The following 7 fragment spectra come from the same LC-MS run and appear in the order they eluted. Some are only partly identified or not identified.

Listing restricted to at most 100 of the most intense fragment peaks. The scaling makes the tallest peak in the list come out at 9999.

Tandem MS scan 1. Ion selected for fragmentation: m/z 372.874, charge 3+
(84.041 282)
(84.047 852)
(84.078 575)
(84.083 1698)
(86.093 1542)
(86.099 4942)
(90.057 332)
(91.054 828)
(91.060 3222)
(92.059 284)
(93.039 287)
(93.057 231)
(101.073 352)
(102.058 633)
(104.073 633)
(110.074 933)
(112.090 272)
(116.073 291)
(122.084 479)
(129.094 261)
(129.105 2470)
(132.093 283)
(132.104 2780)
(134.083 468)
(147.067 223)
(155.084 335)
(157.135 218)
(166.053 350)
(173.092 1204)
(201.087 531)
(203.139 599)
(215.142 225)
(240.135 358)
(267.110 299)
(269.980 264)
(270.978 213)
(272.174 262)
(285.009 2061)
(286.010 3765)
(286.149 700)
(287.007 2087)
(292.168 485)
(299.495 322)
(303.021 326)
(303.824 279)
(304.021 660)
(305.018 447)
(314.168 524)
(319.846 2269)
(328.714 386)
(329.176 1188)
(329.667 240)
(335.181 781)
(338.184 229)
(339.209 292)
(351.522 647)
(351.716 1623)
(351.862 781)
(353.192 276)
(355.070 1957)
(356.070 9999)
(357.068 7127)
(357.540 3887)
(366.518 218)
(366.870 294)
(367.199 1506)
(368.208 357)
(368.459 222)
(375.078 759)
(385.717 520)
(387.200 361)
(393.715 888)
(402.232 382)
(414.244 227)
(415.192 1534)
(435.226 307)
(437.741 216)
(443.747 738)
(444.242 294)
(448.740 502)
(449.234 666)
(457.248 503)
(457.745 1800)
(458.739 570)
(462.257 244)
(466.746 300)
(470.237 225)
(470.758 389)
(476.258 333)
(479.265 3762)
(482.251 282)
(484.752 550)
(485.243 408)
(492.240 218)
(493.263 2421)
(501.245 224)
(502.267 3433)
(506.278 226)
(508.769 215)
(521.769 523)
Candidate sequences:
#1 REESRKQAL 0.80
Peak assignments: [(132.104, "y1+"), (203.139, "y2+"), (286.149, "b2+"), (314.168, "y3-NH3+"), (329.667, "b5++"), (351.716, "y6++"), (366.870, "p-H2O+++"), (367.199, "p-NH3+++"), (387.200, "a3+"), (393.715, "b6++"), (415.192, "b3+"), (448.740, "b7-H2O++"), (449.234, "b7-NH3++"), (457.745, "b7++"), (484.752, "b8-NH3++"), (493.263, "b8++")]

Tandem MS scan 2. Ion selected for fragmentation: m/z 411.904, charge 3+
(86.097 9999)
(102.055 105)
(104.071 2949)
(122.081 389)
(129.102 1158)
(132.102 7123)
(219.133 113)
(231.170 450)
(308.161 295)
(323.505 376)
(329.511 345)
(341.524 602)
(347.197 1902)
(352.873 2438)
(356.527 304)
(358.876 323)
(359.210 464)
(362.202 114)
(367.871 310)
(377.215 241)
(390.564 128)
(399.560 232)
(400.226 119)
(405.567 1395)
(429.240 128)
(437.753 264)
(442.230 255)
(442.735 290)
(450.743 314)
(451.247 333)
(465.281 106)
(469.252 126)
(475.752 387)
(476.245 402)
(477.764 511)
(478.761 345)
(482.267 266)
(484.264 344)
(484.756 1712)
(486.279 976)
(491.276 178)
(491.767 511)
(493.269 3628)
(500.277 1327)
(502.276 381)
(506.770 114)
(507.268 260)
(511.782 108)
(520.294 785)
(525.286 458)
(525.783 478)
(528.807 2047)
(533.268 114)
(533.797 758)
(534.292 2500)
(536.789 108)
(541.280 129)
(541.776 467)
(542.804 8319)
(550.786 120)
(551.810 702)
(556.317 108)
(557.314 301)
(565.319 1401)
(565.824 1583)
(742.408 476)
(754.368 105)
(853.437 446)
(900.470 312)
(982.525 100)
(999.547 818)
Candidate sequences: not identified

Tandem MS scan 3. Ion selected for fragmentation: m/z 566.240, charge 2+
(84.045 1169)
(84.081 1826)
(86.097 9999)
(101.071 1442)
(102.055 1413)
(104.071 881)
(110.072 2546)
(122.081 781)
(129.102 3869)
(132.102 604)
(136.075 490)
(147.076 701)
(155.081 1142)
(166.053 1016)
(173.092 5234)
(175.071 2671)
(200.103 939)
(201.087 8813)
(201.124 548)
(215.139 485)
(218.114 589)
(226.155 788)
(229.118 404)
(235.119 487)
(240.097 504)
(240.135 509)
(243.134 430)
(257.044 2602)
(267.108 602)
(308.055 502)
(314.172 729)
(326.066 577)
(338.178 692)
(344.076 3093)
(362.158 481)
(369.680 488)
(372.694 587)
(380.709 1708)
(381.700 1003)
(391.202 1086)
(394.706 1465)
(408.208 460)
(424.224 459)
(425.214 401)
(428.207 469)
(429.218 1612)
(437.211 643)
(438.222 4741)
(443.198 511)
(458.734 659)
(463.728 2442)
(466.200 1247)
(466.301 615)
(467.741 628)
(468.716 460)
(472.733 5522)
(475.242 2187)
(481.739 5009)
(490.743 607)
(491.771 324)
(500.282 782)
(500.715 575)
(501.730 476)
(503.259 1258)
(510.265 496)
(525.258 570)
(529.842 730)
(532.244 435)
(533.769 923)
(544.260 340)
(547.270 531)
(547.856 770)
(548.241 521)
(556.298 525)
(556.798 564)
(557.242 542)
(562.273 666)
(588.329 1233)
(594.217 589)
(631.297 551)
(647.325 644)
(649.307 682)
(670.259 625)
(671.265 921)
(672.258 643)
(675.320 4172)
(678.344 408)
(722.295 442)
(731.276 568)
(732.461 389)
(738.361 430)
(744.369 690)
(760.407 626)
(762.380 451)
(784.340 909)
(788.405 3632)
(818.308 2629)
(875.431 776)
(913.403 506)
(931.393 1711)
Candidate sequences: not identified

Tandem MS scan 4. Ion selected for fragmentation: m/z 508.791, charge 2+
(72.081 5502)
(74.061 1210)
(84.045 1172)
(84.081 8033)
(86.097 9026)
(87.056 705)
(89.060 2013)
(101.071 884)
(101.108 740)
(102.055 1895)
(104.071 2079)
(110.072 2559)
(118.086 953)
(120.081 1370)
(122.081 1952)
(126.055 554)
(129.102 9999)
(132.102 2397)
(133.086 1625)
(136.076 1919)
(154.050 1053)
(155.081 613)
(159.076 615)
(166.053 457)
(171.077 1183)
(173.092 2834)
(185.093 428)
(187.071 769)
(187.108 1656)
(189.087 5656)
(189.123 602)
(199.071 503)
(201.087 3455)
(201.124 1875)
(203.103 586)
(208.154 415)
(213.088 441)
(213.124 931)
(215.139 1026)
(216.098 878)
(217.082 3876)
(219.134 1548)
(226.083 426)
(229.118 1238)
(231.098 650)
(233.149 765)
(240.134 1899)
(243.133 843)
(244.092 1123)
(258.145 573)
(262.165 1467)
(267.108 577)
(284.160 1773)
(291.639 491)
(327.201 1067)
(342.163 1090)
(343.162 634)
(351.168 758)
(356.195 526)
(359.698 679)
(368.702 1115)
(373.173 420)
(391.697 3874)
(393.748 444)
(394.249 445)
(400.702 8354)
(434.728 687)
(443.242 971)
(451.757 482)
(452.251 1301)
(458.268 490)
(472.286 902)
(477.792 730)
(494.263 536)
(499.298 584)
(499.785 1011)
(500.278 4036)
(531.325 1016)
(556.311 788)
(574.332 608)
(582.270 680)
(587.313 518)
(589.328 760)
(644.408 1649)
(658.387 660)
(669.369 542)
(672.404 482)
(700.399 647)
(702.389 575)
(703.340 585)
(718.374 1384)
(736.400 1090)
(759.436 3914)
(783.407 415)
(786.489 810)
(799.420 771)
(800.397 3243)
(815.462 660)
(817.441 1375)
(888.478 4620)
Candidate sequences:
#1 KEDLARATL 0.98
Modifications: none | Backbone bonds with an ion: 6 of 8 | Stretches of unproven order: A5-A7
Peak assignments: [(74.061, "imm T"), (84.045, "imm E-H2O"), (84.081, "imm K-NH3"), (86.097, "imm L/I"), (101.108, "a1+"), (102.055, "imm E"), (132.102, "y1+"), (215.139, "y2-H2O+"), (233.149, "y2+"), (240.134, "b2-H2O+"), (258.145, "b2+"), (373.173, "b3+"), (434.728, "b8-NH3++"), (443.242, "b8++"), (499.785, "p-H2O++"), (500.278, "p-NH3++"), (531.325, "y5+"), (644.408, "y6+"), (759.436, "y7+"), (888.478, "y8+")]

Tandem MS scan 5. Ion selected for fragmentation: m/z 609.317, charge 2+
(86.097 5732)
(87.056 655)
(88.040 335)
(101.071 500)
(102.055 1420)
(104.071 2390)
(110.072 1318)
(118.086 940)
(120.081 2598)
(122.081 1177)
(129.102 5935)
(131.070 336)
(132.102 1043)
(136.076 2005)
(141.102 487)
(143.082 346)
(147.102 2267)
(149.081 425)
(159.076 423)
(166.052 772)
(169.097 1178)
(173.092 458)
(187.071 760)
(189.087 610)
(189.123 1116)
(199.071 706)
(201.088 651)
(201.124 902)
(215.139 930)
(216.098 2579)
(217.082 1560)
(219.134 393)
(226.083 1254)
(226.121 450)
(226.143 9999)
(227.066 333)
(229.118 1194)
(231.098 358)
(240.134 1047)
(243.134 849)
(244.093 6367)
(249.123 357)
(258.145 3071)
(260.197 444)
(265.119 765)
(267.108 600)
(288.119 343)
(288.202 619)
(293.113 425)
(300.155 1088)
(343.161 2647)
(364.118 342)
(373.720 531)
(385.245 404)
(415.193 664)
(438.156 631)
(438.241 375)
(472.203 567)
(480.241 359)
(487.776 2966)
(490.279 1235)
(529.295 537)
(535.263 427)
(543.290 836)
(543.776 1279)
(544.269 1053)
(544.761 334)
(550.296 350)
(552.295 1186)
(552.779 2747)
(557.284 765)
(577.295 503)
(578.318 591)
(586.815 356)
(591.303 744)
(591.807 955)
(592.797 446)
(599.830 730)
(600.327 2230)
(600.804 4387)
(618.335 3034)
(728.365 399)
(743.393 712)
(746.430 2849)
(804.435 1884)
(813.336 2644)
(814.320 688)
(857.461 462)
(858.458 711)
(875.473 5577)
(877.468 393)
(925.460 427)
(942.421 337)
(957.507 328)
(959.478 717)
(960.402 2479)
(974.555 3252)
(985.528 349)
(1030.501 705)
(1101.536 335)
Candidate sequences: no peptide assigned

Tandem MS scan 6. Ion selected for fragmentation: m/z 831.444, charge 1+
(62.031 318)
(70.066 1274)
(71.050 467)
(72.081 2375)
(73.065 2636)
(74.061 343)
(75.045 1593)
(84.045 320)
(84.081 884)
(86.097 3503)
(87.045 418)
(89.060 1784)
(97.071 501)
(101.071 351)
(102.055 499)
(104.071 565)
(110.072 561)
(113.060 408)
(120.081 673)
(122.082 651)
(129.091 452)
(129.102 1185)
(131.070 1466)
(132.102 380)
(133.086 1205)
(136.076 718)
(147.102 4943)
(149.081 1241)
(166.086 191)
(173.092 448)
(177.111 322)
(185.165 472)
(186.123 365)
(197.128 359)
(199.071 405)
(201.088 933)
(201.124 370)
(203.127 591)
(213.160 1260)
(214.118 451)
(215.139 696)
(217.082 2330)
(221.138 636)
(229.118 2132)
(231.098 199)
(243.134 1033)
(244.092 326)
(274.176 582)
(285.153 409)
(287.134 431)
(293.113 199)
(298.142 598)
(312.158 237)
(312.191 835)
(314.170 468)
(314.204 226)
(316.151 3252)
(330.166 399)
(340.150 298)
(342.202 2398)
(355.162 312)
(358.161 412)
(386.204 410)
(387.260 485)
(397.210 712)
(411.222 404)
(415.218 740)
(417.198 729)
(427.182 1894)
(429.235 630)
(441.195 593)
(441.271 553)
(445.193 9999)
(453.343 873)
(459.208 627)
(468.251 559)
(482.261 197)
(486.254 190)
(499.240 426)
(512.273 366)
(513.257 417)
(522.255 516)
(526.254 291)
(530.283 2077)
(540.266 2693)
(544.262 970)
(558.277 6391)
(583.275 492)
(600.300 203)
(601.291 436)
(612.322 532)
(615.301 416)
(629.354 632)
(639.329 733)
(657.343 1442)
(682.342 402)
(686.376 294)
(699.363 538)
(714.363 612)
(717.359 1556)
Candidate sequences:
#1 SEVEIVGV 0.95
Modifications: none | Backbone bonds with an ion: 6 of 7 | Protein's organism: Homo sapiens | Stretches of unproven order: S1-E2
Peak assignments: [(72.081, "imm V"), (84.045, "imm E-H2O"), (86.097, "imm L/I"), (102.055, "imm E"), (217.082, "b2+"), (274.176, "y3+"), (316.151, "b3+"), (340.150, "EVE-H2O internal"), (342.202, "VEI internal"), (358.161, "EVE internal"), (387.260, "y4+"), (417.198, "a4+"), (427.182, "b4-H2O+"), (441.271, "VEIV internal"), (445.193, "b4+"), (530.283, "a5+"), (540.266, "b5-H2O+"), (558.277, "b5+"), (629.354, "a6+"), (639.329, "b6-H2O+"), (657.343, "b6+"), (686.376, "a7+"), (714.363, "b7+")]

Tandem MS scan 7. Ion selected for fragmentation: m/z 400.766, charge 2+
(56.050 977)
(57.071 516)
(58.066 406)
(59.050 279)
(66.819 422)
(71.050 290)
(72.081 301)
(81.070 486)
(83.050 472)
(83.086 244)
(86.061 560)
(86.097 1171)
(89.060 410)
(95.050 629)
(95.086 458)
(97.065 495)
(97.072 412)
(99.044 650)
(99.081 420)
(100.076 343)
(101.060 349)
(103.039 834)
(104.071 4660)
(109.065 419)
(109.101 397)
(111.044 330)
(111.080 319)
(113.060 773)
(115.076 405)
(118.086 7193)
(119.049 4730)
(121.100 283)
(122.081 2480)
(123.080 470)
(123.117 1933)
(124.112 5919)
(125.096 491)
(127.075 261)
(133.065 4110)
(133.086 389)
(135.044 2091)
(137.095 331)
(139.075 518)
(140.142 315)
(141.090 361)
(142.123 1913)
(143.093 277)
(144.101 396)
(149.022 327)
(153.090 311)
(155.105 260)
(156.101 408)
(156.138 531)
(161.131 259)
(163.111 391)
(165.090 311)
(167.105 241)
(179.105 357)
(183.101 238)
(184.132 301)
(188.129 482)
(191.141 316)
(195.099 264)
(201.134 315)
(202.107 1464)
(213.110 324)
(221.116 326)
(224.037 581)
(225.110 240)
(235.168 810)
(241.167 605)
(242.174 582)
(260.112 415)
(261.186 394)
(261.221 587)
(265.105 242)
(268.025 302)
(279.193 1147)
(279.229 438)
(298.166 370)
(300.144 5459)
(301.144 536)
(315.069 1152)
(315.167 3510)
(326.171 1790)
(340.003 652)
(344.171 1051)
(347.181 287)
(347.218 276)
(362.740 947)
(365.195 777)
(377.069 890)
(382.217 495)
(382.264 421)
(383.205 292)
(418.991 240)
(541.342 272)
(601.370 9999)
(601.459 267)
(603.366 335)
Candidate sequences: no reliable match

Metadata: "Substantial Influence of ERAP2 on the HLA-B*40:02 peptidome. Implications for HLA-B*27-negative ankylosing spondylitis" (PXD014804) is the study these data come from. The sample was taken from Homo sapiens. Sample conditions: strain: HMy2.C1R transfected with HLA-B*40:02; material: B lymphoblastoid cells; extract: HLA class I-bound peptides (W6/32 immunoaffinity, acid elution). No digest: the peptides were measured without adding a protease. MS2 spectra: HCD, acquired on Q Exactive.